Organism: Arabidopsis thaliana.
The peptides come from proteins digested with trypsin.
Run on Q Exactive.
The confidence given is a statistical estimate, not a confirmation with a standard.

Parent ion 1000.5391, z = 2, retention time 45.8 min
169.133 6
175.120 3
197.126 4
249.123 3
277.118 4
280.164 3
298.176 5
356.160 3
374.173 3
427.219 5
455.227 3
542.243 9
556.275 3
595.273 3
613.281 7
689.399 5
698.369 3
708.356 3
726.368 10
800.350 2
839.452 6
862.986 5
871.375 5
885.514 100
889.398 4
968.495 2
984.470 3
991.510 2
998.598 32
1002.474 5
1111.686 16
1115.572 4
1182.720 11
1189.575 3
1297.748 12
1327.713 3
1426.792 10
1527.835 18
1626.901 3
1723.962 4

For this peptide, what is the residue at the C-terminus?
Arginine (R).

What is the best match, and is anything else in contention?
EFPVTEDALLPVGTSLGVR, high

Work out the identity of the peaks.
175.120: y(1)+ | 249.123: a(2)+ | 277.118: b(2)+ | 280.164: int(PVT-H2O) | 298.176: int(PVT) | 356.160: b(3)-H2O+ | 374.173: b(3)+ | 427.219: int(PVTE) | 455.227: b(4)-H2O+ | 542.243: int(PVTED) | 556.275: b(5)-H2O+ | 613.281: int(PVTEDA) | 689.399: y(7)+ | 800.350: b(7)-H2O+ | 871.375: b(8)-H2O+ | 885.514: y(9)+ | 889.398: b(8)+ | 984.470: b(9)-H2O+ | 998.598: y(10)+ | 1002.474: b(9)+ | 1111.686: y(11)+ | 1115.572: b(10)+ | 1182.720: y(12)+ | 1297.748: y(13)+ | 1426.792: y(14)+ | 1527.835: y(15)+ | 1626.901: y(16)+ | 1723.962: y(17)+

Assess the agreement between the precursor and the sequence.
Calculated m/z 1000.5386 implies an error of +0.5 ppm.

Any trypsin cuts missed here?
Zero missed sites.

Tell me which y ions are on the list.
y1, y7, y9, y10, y11, y12, y13, y14, y15, y16 and y17.

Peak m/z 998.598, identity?
Ion y(10)+ is the peak at m/z 998.598: the last 10 residues (LPVGTSLGVR), charge 1+.